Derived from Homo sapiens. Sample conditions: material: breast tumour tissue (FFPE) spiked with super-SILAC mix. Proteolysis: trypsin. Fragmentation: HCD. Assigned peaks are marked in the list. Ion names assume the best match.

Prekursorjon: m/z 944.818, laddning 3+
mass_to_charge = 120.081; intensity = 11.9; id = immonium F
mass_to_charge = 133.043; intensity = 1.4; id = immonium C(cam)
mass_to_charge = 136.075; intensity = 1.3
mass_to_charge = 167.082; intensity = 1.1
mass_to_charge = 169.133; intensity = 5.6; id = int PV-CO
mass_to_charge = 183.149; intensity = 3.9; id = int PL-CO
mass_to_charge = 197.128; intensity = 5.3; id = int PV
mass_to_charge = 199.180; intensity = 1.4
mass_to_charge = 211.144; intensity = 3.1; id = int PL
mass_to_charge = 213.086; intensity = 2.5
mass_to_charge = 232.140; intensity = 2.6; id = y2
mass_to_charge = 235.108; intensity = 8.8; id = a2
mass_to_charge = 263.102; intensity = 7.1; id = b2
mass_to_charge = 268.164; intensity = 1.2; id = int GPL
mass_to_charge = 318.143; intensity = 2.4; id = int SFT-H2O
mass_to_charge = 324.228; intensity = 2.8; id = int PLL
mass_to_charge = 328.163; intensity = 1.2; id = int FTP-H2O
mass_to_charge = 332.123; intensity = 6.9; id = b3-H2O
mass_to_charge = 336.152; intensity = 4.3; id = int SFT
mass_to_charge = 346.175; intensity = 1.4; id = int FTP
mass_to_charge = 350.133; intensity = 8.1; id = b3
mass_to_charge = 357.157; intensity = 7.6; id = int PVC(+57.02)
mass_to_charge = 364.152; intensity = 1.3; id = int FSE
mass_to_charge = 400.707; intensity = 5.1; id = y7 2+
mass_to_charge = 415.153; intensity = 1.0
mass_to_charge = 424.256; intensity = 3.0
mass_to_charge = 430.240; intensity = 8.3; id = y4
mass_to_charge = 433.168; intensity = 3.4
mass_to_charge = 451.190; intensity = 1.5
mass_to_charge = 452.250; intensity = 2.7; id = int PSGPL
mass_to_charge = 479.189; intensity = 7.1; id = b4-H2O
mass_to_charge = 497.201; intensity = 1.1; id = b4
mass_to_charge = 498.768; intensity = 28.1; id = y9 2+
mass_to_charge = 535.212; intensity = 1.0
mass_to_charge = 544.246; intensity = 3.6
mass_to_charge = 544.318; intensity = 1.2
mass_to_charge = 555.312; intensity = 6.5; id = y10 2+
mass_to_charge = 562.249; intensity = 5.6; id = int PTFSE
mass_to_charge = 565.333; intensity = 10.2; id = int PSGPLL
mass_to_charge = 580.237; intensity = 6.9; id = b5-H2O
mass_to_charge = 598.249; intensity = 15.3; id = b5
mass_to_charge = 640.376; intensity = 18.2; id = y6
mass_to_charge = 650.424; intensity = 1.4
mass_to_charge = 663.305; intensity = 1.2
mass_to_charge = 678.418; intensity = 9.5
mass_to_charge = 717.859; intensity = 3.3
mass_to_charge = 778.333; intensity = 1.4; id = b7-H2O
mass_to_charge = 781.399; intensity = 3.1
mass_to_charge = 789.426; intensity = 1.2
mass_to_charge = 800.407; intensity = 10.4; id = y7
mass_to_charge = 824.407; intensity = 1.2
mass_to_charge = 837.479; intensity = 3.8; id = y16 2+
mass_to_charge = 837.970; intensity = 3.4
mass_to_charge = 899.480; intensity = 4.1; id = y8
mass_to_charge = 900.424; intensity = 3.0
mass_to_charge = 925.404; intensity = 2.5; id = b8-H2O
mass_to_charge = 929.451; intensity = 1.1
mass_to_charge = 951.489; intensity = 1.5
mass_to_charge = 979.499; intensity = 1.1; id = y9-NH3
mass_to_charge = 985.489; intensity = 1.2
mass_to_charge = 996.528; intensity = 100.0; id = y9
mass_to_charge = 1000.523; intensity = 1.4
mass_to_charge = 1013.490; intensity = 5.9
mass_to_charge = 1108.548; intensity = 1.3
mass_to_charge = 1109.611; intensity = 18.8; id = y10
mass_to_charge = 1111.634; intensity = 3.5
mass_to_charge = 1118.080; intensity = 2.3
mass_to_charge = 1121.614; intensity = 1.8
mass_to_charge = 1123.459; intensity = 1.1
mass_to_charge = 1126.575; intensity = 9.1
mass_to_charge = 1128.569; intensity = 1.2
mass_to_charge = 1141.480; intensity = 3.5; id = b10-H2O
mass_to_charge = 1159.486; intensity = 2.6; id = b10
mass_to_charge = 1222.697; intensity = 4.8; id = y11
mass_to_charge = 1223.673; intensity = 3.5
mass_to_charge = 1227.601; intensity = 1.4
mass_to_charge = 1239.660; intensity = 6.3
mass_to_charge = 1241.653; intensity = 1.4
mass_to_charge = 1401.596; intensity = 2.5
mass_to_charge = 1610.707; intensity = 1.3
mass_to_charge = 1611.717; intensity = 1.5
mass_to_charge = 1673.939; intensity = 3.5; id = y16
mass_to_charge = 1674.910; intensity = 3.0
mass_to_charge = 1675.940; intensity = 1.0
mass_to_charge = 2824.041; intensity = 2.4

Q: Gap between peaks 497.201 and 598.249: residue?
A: A difference of 101.048 is observed; it matches threonine (T), residue mass 101.048.

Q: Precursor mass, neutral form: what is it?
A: Take the m/z, subtract 1.00728, multiply what remains by 3, and you get 2831.432 Da.

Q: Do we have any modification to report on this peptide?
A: Yes, list carbamidomethylation on C20.

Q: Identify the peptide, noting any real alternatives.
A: DFSFTPTFSEPSGPLLLPVC(+57.02)PLPTGR (near certain, 99%)

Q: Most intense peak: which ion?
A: It is y9 at m/z 996.528: the last 9 residues (PVCPLPTGR), charge 1+.

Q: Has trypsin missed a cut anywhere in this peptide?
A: Zero missed sites.

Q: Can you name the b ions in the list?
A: b2, b3, b4, b5 and b10.

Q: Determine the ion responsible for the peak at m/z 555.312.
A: m/z 555.312 represents y10 2+, namely the last 10 residues (LPVCPLPTGR), charge 2+.